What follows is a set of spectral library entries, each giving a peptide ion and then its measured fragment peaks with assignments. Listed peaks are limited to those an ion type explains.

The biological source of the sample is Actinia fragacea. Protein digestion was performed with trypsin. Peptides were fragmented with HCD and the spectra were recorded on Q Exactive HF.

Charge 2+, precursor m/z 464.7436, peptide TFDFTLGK
  120.081[59] [imm(F)]
  129.103[25] [y1-H2O]
  130.087[8] [y1-NH3]
  147.113[15] [y1]
  186.124[4] [y2-H2O]
  197.128[5] [TL-H2O internal]
  201.124[5] [y4-NH3²⁺]
  204.135[24] [y2]
  215.139[6] [TL internal]
  221.129[100] [a2]
  231.115[4] [b2-H2O]
  235.108[7] [FD-CO internal]
  249.124[11] [b2]
  263.103[10] [FD internal]
  317.219[15] [y3]
  346.140[12] [b3-H2O]
  364.150[15] [b3]
  418.266[10] [y4]
  565.334[13] [y5]
  662.352[3] [y6-H2O]
  680.362[43] [y6]
  827.429[9] [y7]
Assignment confidence: 99%

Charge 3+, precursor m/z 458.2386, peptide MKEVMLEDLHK
  102.056[26] [imm(E)]
  104.053[83] [imm(M)]
  110.072[59] [imm(H)]
  129.103[100] [y1-H2O]
  130.087[15] [y1-NH3]
  147.113[24] [y1]
  260.143[12] [b2]
  266.162[23] [y2-H2O]
  284.172[51] [y2]
  312.161[11] [y5-H2O²⁺]
  358.162[9] [LED internal]
  366.177[11] [DLH internal]
  389.186[19] [b3]
  397.256[29] [y3]
  488.251[45] [b4]
  495.221[16] [EDLH internal]
  512.283[35] [y4]
  619.294[25] [b5]
  621.335[10] [y10²⁺]
  623.315[24] [y5-H2O]
  641.325[60] [y5]
  754.409[41] [y6]
  885.448[15] [y7]
Assignment confidence: 99%